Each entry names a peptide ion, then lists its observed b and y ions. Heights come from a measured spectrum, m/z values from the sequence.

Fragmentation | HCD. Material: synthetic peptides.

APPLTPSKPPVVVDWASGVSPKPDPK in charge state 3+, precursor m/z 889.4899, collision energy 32
  147.113 [100] (y1)
  169.097 [380] (b2)
  244.166 [1000] (y2)
  266.150 [140] (b3)
  379.234 [120] (b4)
  456.245 [160] (y4)
  480.282 [290] (b5)
  493.787 [10] (b10²⁺)
  584.340 [30] (y5)
  592.856 [50] (b12²⁺)
  642.390 [20] (b13²⁺)
  681.393 [170] (y6)
  699.903 [80] (b14²⁺)
  768.425 [290] (y7)
  792.461 [90] (b8)
  792.943 [20] (b15²⁺)
  867.493 [60] (y8)
  871.977 [20] (b17²⁺)
  889.478 [890] (y17²⁺)
  924.515 [140] (y9)
  938.004 [180] (y18²⁺)
  993.538 [40] (b20²⁺)
  1002.052 [20] (y19²⁺)
  1011.547 [290] (y10)
  1045.568 [20] (y20²⁺)
  1082.584 [160] (y11)
  1094.094 [180] (y21²⁺)
  1144.618 [50] (y22²⁺)
  1212.152 [240] (b24²⁺)
  1249.686 [190] (y24²⁺)
  1268.663 [100] (y12)
  1283.772 [30] (b13)
  1383.690 [100] (y13)
  1398.799 [70] (b14)
  1482.759 [50] (y14)
  1777.948 [20] (y17)
  1875.001 [60] (y18)

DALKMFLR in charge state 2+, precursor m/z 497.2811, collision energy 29
  175.119 [120] (y1)
  187.071 [240] (b2)
  288.203 [60] (y2)
  300.155 [60] (b3)
  347.707 [250] (y5²⁺)
  404.249 [260] (y6²⁺)
  428.250 [20] (b4)
  435.271 [230] (y3)
  439.768 [250] (y7²⁺)
  559.291 [50] (b5)
  566.312 [1000] (y4)
  694.407 [750] (y5)
  706.359 [20] (b6)
  807.491 [200] (y6)
  819.443 [20] (b7)

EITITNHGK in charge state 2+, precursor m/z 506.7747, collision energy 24
  147.113 [20] (y1)
  204.134 [70] (y2)
  243.134 [290] (b2)
  335.188 [70] (y6²⁺)
  341.193 [60] (y3)
  344.182 [100] (b3)
  385.711 [530] (y7²⁺)
  442.253 [100] (y8²⁺)
  455.236 [110] (y4)
  457.266 [10] (b4)
  556.284 [680] (y5)
  669.368 [280] (y6)
  770.416 [1000] (y7)
  809.415 [10] (b7)
  866.437 [20] (b8)

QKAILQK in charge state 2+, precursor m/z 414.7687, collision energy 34
  147.113 [1000] (y1)
  257.161 [474] (b2)
  275.171 [432] (y2)
  328.198 [95] (b3)
  341.716 [32] (b6²⁺)
  350.739 [95] (y6²⁺)
  388.255 [748] (y3)
  441.282 [53] (b4)
  501.340 [253] (y4)
  554.366 [95] (b5)
  572.377 [726] (y5)
  682.425 [105] (b6)
  700.472 [84] (y6)

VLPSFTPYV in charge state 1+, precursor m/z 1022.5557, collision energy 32
  213.160 [80] (b2)
  281.150 [240] (y2)
  310.213 [30] (b3)
  378.202 [1000] (y3)
  397.245 [20] (b4)
  479.250 [350] (y4)
  544.313 [50] (b5)
  645.361 [130] (b6)
  810.403 [330] (y7)
  905.477 [30] (b8)
  923.487 [20] (y8)

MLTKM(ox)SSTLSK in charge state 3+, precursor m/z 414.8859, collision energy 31
  147.113 [505] (y1)
  234.145 [936] (y2)
  245.132 [215] (b2)
  347.229 [301] (y3)
  448.277 [301] (y4)
  449.239 [591] (y8²⁺)
  499.763 [828] (y9²⁺)
  505.256 [43] (b9²⁺)
  535.309 [204] (y5)
  556.305 [387] (y10²⁺)
  622.341 [677] (y6)
  769.376 [1000] (y7)
  897.471 [215] (y8)

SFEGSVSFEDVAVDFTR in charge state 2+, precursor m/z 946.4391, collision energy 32
  175.119 [80] (y1)
  235.108 [280] (b2)
  276.167 [50] (y2)
  364.150 [90] (b3)
  421.172 [50] (b4)
  423.235 [290] (y3)
  508.204 [40] (b5)
  538.262 [210] (y4)
  637.330 [120] (y5)
  708.367 [260] (y6)
  807.436 [300] (y7)
  922.463 [260] (y8)
  1051.505 [340] (y9)
  1198.574 [380] (y10)
  1285.606 [1000] (y11)
  1384.674 [200] (y12)
  1471.706 [90] (y13)
  1528.728 [180] (y14)
  1657.770 [60] (y15)

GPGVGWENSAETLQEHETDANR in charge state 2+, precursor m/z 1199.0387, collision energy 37
  155.081 [370] (b2)
  175.119 [400] (y1)
  212.103 [480] (b3)
  289.162 [130] (y2)
  311.171 [100] (b4)
  360.199 [1000] (y3)
  368.193 [100] (b5)
  475.226 [230] (y4)
  576.274 [350] (y5)
  705.316 [330] (y6)
  800.864 [100] (y14²⁺)
  842.375 [750] (y7)
  971.418 [320] (y8)
  1099.476 [250] (y9)
  1212.560 [240] (y10)
  1313.608 [330] (y11)
  1513.688 [170] (y13)
  1600.720 [120] (y14)
  1714.763 [130] (y15)

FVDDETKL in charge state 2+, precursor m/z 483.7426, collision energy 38
  132.102 [90] (y1)
  247.144 [240] (b2)
  260.197 [1000] (y2)
  361.245 [530] (y3)
  362.171 [40] (b3)
  490.287 [130] (y4)
  605.314 [190] (y5)
  720.341 [630] (y6)
  819.409 [180] (y7)

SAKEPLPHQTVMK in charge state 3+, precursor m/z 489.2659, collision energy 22
  420.723 [1000] (y7²⁺)
  525.792 [1000] (y9²⁺)
  626.351 [500] (b6)
  654.361 [1000] (y11²⁺)
  660.342 [500] (b12²⁺)

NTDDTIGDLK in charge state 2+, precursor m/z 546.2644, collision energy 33
  147.113 [390] (y1)
  216.098 [300] (b2)
  260.197 [850] (y2)
  331.125 [40] (b3)
  375.224 [110] (y3)
  432.245 [790] (y4)
  446.152 [30] (b4)
  545.329 [460] (y5)
  547.199 [30] (b5)
  646.377 [460] (y6)
  761.404 [610] (y7)
  876.431 [1000] (y8)
  977.479 [170] (y9)

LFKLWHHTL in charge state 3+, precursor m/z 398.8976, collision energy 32
  132.102 [420] (y1)
  233.150 [227] (y2)
  261.160 [57] (b2)
  370.208 [1000] (y3)
  389.255 [364] (b3)
  403.719 [34] (y6²⁺)
  467.767 [318] (y7²⁺)
  502.339 [34] (b4)
  507.267 [477] (y4)
  532.295 [170] (b8²⁺)
  541.301 [205] (y8²⁺)
  693.347 [443] (y5)
  806.431 [511] (y6)
  825.477 [68] (b6)
  934.526 [45] (y7)